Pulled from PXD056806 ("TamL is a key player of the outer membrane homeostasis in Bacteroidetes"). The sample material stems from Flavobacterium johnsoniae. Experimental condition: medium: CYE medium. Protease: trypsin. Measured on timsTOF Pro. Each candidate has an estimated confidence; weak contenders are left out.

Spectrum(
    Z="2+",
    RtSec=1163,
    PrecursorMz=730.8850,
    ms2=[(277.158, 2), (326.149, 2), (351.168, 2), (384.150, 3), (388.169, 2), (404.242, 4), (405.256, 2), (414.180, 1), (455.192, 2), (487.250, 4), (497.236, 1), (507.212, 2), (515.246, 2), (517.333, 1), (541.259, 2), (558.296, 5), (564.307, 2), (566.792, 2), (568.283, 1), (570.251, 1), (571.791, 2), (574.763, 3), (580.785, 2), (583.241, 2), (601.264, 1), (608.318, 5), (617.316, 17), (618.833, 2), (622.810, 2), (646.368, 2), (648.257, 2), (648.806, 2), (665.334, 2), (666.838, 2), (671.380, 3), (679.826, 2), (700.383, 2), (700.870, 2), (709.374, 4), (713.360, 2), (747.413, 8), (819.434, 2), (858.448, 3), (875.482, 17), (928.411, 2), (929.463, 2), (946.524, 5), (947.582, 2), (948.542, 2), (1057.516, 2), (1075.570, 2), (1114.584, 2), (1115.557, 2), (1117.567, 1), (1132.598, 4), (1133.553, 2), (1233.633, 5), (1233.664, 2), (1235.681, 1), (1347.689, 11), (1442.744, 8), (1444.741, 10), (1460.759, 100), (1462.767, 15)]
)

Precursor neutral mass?
It comes to 1459.755 Da, via (m/z − 1.00728) × 2.

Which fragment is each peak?
y3 = 404.242, y4 = 517.333, y5 = 646.368, y6 = 747.413, y7 = 875.482, y8 = 946.524, y9 = 1075.570, y10 = 1132.598, y10++ = 566.792, y11 = 1233.633, y11++ = 617.316, y12 = 1347.689, b5 = 515.246, b10 = 1057.516, y7-NH3 = 858.448, y10-H2O = 1114.584, y10-NH3 = 1115.557, y11-H2O++ = 608.318, y12-H2O++ = 665.334, b5-H2O = 497.236, b6-H2O = 568.283, a5 = 487.250, parent = 1460.759

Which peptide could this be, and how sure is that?
1. LNTGEAQTELKEK (confidence 99%)

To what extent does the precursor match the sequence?
The theoretical value, m/z 730.8832, yields a relative error of +2.5 ppm.

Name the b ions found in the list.
b5 and b10.

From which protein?
Ribosomal protein S18 acetylase RimI (SAMN05444388_104285, A0A1M5MTQ0), residues 77 to 89.

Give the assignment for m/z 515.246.
Identity of m/z 515.246: b5 - the first 5 residues (LNTGE), charge 1+.